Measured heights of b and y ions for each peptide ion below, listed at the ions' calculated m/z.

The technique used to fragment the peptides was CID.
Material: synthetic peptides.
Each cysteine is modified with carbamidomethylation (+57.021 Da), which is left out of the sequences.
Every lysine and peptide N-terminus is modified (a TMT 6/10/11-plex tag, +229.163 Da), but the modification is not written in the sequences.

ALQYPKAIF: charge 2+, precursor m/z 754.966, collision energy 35
301.207 0.220 "b1", 414.291 0.290 "b2", 542.350 0.330 "b3", 548.324 0.010 "y7 2+", 580.366 0.280 "b6 2+", 615.884 0.730 "b7 2+"
672.426 1.000 "b8 2+", 705.413 0.280 "b4", 707.465 0.040 "y4", 802.466 0.030 "b5", 804.518 0.470 "y5", 967.581 0.250 "y6"
1095.640 0.230 "y7", 1208.724 0.180 "y8"

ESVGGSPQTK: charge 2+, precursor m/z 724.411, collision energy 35
359.213 0.190 "b1", 376.276 0.180 "y1", 446.245 0.190 "b2", 477.323 0.150 "y2", 501.793 0.010 "y8 2+", 545.313 0.220 "b3"
602.335 0.140 "b4", 605.382 0.070 "y3", 659.356 0.200 "b5", 702.435 1.000 "y4", 746.388 0.280 "b6", 789.467 0.060 "y5"
843.441 0.030 "b7", 846.488 0.140 "y6", 903.510 0.360 "y7", 971.500 0.080 "b8", 1002.578 0.130 "y8", 1072.547 0.120 "b9"
1089.610 0.240 "y9"

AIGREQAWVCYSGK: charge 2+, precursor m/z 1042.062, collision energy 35
301.207 0.050 "b1", 376.276 0.250 "y1", 414.291 0.150 "b2", 433.297 0.275 "y2", 471.313 0.075 "b3", 520.329 0.375 "y3"
620.854 0.050 "b9 2+", 627.414 0.175 "b4", 683.393 0.375 "y4", 700.869 0.100 "b10 2+", 728.858 0.075 "y10 2+", 756.457 0.325 "b5"
782.401 0.125 "b11 2+", 806.909 0.100 "y11 2+", 825.917 0.175 "b12 2+", 835.420 0.150 "y12 2+", 843.423 1.000 "y5", 854.427 0.175 "b13 2+"
884.515 0.250 "b6", 891.962 0.125 "y13 2+", 942.492 0.750 "y6", 955.552 0.525 "b7", 1128.571 0.550 "y7", 1141.632 0.400 "b8"
1199.608 0.300 "y8", 1240.700 0.675 "b9", 1327.667 0.300 "y9", 1400.731 0.125 "b10", 1456.709 0.200 "y10", 1563.794 0.300 "b11"
1650.826 0.275 "b12", 1669.832 0.150 "y12", 1707.847 0.200 "b13", 1782.916 0.100 "y13"

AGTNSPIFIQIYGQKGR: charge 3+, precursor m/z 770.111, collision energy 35
295.203 0.061 "y3 2+", 301.207 0.303 "b1", 358.229 0.303 "b2", 359.232 0.212 "y4 2+", 387.743 0.030 "y5 2+", 459.276 0.151 "b3"
469.274 0.212 "y6 2+", 525.817 0.212 "y7 2+", 573.319 0.242 "b4", 589.398 0.333 "y3", 646.388 0.576 "y9 2+", 660.351 0.485 "b5"
717.457 0.121 "y4", 719.922 0.606 "y10 2+", 757.404 0.151 "b6", 774.478 0.151 "y5", 824.990 0.606 "y12 2+", 868.506 0.333 "y13 2+"
870.488 1.000 "b7", 925.528 0.212 "y14 2+", 937.542 0.818 "y6", 976.052 0.242 "y15 2+", 1004.562 0.818 "y16 2+", 1017.557 0.727 "b8"
1039.096 0.121 "b15 2+", 1050.626 0.455 "y7", 1067.607 0.818 "b16 2+", 1130.641 0.364 "b9", 1178.684 0.394 "y8", 1258.699 0.121 "b10"
1291.768 0.151 "y9", 1438.837 0.061 "y10", 1736.006 0.030 "y13", 1850.049 0.030 "y14"

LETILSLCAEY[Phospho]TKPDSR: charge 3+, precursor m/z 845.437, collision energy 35
262.151 0.200 "y2", 343.254 0.090 "b1", 377.178 0.060 "y3", 416.248 0.050 "y5 2+", 466.772 0.010 "y6 2+", 472.297 0.090 "b2"
474.231 0.090 "y4", 573.345 0.080 "b3", 588.287 0.060 "y7 2+", 652.808 0.030 "y8 2+", 686.429 0.110 "b4", 688.326 0.070 "y9 2+"
768.342 0.080 "y10 2+", 799.513 0.190 "b5", 824.884 0.320 "y11 2+", 831.489 0.140 "y5", 868.400 0.080 "y12 2+", 886.545 0.080 "b6"
924.942 0.040 "y13 2+", 932.536 0.040 "y6", 981.484 0.110 "y14 2+", 999.629 0.060 "b7", 1031.041 0.120 "b13 2+", 1032.008 0.230 "y15 2+"
1079.567 0.060 "b14 2+", 1096.529 0.090 "y16 2+", 1137.081 1.000 "b15 2+", 1159.659 0.060 "b8", 1175.566 0.040 "y7", 1180.597 0.090 "b16 2+"
1230.697 0.020 "b9", 1304.609 0.010 "y8", 1359.739 0.030 "b10", 1375.646 0.020 "y9", 1535.676 0.050 "y10"

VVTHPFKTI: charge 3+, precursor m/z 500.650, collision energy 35
233.150 0.030 "y2", 329.239 0.040 "b1", 333.710 0.100 "b4 2+", 369.242 0.020 "y4 2+", 382.237 0.010 "b5 2+", 417.768 1.000 "y5 2+"
428.307 0.040 "b2", 455.771 0.040 "b6 2+", 486.297 0.060 "y6 2+", 529.355 0.170 "b3", 590.407 0.190 "y3", 666.414 0.550 "b4"
684.924 0.010 "b8 2+", 737.476 0.080 "y4", 834.529 0.160 "y5"

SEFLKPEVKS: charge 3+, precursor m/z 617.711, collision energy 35
317.202 0.040 "b1", 394.739 0.010 "y5 2+", 446.245 0.140 "b2", 463.308 0.090 "y2", 532.331 1.000 "b5 2+", 562.376 0.200 "y3"
573.368 0.280 "y6 2+", 580.858 0.050 "b6 2+", 593.313 0.140 "b3", 629.910 0.080 "y7 2+", 645.379 0.240 "b7 2+", 691.419 0.030 "y4"
694.913 0.090 "b8 2+", 703.445 0.310 "y8 2+", 706.397 0.130 "b4", 767.966 0.130 "y9 2+", 788.472 0.730 "y5", 1063.655 0.050 "b5"
1145.729 0.010 "y6"

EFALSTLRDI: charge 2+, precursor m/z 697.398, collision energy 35
247.129 0.010 "y2", 359.213 0.160 "b1", 403.230 0.020 "y3", 506.281 0.130 "b2", 516.314 0.040 "y4", 518.295 0.030 "y9 2+"
574.337 0.530 "b8 2+", 577.318 0.300 "b3", 617.362 0.120 "y5", 631.851 1.000 "b9 2+", 690.402 0.100 "b4", 704.394 0.080 "y6"
777.434 0.140 "b5", 817.478 0.120 "y7", 878.482 0.100 "b6", 888.515 0.120 "y8", 991.566 0.050 "b7", 1035.583 0.250 "y9"